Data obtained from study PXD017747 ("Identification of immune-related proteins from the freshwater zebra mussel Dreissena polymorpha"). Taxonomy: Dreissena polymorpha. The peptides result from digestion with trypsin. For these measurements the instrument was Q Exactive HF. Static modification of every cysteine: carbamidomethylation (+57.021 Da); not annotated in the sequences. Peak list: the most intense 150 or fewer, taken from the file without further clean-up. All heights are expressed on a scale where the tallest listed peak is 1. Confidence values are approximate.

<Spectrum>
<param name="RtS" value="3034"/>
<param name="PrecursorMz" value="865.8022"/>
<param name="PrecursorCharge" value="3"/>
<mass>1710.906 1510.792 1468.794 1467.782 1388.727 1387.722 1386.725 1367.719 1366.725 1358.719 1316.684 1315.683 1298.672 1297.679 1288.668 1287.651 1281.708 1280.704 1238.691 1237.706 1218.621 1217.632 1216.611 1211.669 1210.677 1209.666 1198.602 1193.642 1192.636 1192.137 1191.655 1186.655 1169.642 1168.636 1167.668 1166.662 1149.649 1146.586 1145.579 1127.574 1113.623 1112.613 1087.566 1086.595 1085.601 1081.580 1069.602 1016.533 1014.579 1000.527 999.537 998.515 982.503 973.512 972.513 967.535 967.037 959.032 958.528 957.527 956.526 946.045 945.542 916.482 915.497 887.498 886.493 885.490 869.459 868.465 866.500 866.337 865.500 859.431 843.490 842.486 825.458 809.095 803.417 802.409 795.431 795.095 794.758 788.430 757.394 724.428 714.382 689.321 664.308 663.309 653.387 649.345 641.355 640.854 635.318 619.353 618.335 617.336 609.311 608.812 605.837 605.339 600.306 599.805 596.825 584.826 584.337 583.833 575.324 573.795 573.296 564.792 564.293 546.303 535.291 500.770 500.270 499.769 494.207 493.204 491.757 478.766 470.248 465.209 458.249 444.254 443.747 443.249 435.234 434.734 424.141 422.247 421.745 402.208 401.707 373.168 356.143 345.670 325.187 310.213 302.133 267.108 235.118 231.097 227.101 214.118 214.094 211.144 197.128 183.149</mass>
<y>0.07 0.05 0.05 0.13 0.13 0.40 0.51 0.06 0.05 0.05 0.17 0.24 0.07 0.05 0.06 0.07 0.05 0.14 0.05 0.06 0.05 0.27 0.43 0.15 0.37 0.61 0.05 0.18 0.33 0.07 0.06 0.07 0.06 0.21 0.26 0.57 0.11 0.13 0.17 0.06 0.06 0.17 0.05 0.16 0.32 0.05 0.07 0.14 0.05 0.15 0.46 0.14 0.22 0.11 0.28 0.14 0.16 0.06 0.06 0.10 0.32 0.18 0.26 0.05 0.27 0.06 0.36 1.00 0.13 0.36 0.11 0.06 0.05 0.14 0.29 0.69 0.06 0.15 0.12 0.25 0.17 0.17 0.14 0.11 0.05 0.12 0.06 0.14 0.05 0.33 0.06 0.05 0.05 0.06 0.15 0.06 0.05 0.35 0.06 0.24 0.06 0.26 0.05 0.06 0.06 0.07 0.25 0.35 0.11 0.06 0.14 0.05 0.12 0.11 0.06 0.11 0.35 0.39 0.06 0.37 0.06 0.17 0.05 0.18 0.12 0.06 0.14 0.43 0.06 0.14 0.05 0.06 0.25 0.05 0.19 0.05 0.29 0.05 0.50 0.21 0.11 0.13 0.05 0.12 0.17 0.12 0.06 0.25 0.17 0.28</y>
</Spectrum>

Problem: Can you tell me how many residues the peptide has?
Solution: Number of residues: 23.

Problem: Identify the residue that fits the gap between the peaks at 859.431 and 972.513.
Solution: A difference of 113.082 is observed; it matches leucine or isoleucine (L/I), residue mass 113.084.

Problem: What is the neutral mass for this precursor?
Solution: Evaluating 3 × (m/z − 1.00728) gives 2594.385 Da.

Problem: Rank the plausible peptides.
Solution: VAPEEHPVLLTEAPLNPK[Carbamyl]ANREK
P(correct): 90%
Also possible: -

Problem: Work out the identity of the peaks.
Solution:
  885.490 y(7)
  1209.666 y(10)
  1386.725 b(13)
  325.187 int(PLN)
  999.537 y(8)
  443.249 y(7)++
  1387.722 b(13) iso1
  1210.677 y(10) iso1
  493.204 int(PEEH)
  868.465 y(7)-NH3
  886.493 y(7) iso1
  617.336 y(5)
  663.309 b(6)
  1192.636 y(10)-NH3
  1085.601 b(10)
  356.143 int(PEE)
  183.149 int(PL-CO)
  972.513 b(9)
  605.339 y(10)++
  211.144 int(PL)
  1315.683 b(12)
  982.503 y(8)-NH3
  1168.636 b(11)-H2O
  310.213 int(PVL)
  1193.642 y(10)-NH3 iso1
  227.101 int(PE)
  1112.613 y(9)
  1316.684 b(12) iso1
  197.128 int(PV)
  1086.595 b(10) iso1
  967.037 y(17)++
  809.095 y(21)+++
  635.318 a(6)
  859.431 b(8)
  1280.704 y(11)
  443.747 y(7)++ iso1
  967.535 y(17)++ iso1
  1016.533 b(19)-H2O++
  689.321 int(PEEHPV)
  434.734 y(7)-NH3++
  267.108 int(EH)
  1388.727 b(13) iso2
  231.097 int(TE)
  973.512 b(9) iso1
  302.133 int(TEA)
  546.303 y(4)
  788.430 y(6)
  584.826 b(11)-H2O++
  1186.655 b(11)
  1298.672 b(12)-H2O iso1
  1710.906 b(16)
  653.387 int(PVLLTE)
  491.757 y(8)-NH3++
  435.234 y(7)-NH3++ iso1
  605.837 y(10)++ iso1
  887.498 y(7) iso2
  1191.655 y(10)-H2O
  494.207 int(PEEH) iso1
  596.825 y(10)-NH3++
  640.854 y(11)++
  1113.623 y(9) iso1
  1169.642 b(11)-H2O iso1
  664.308 b(6) iso1
  1281.708 y(11) iso1
  649.345 b(12)-H2O++
  1510.792 y(13)
  1297.679 b(12)-H2O
  618.335 y(5) iso1
  641.355 y(11)++ iso1
  235.118 int(HP)